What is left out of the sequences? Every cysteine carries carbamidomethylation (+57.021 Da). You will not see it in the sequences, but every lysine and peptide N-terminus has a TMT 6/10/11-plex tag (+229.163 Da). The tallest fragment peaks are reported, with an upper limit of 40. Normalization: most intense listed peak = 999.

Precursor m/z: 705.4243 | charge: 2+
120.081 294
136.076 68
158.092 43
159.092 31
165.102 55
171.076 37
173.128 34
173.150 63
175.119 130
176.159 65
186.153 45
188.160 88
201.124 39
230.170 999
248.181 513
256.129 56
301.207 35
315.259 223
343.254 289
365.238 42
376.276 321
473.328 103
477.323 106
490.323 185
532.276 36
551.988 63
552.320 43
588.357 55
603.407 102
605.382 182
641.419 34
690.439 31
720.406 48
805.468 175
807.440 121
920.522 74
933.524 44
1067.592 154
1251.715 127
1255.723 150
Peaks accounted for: 376.276 is y1 +K; 477.323 is y2 +T; 605.382 is y3 +Q; 720.406 is y4 +D; 807.440 is y5 +S; 920.522 is y6 +L; 1067.592 is y7 +F; 343.254 is b1 +I; 490.323 is b2 +F; 603.407 is b3 +L; 690.439 is b4 +S; 805.468 is b5 +D; 933.524 is b6 +Q; 588.357 is y3-NH3; 315.259 is a1; 173.128 is internal-LS-CO; 201.124 is internal-LS; 120.081 is imm. F; 230.170 is tag ion
Plausible peptides:
1) IFLSDQTK	99%
Chemical formula: C59[13C]8H110N12[15N]2O18
Calculated monoisotopic mass: 1408.8332 Da
Intensity explained: 66%
Source protein: Single-stranded DNA-binding protein, mitochondrial (SSBP1, Q04837)
Species: Homo sapiens
Specificity: one end was not made by the enzyme

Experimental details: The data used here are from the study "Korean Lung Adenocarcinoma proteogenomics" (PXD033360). organism=Homo sapiens. Cleavage enzyme: trypsin. Setup: Q Exactive, HCD.